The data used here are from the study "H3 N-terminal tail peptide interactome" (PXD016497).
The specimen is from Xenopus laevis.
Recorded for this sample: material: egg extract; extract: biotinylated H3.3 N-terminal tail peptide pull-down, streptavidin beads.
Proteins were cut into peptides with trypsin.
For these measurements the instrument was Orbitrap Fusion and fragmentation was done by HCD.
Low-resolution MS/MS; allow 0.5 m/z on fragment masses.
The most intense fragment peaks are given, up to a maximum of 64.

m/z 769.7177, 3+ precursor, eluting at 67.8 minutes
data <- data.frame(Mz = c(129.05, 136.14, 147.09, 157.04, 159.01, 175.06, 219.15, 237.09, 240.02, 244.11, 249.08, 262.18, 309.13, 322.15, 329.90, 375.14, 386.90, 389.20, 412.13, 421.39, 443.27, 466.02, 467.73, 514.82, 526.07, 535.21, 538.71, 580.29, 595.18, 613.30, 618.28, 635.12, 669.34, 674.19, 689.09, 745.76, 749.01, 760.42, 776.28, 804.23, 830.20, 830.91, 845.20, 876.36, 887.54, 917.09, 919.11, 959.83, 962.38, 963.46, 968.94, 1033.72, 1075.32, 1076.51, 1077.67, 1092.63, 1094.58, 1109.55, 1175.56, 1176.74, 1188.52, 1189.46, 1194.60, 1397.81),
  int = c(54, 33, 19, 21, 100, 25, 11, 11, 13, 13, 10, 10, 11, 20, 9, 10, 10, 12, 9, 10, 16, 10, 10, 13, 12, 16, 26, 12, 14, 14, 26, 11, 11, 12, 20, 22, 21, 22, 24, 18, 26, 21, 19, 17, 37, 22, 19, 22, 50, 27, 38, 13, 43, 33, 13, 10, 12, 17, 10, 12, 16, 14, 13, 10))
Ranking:
#1 ALWYNNDNQILSAADDKTVR - very strong
PTMs: none
Precursor mass error: +0.9 ppm
Intensity explained: 46%
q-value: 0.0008
Observed mass: 2306.131 Da
Residues whose order the peaks leave open: A1-W3, N6-Q9, S12-A13, A14-D15, D16-K17, T18-V19
Marked peaks:
- imm W, 159.01
- y9, 962.38
- y10, 1075.32
- y17++, 968.94
- y16++, 887.54
- y10 isotope, 1076.51
- imm Y, 136.14
- y9 isotope, 963.46
- y5, 618.28
- y15++, 830.20
- y10++, 538.71
- y1, 175.06
- a2 or y1-H2O, 157.04
- b15++, 845.20
- y7, 804.23
- y11, 1188.52
- y11++, 595.18
- y11 isotope, 1189.46
- y3, 375.14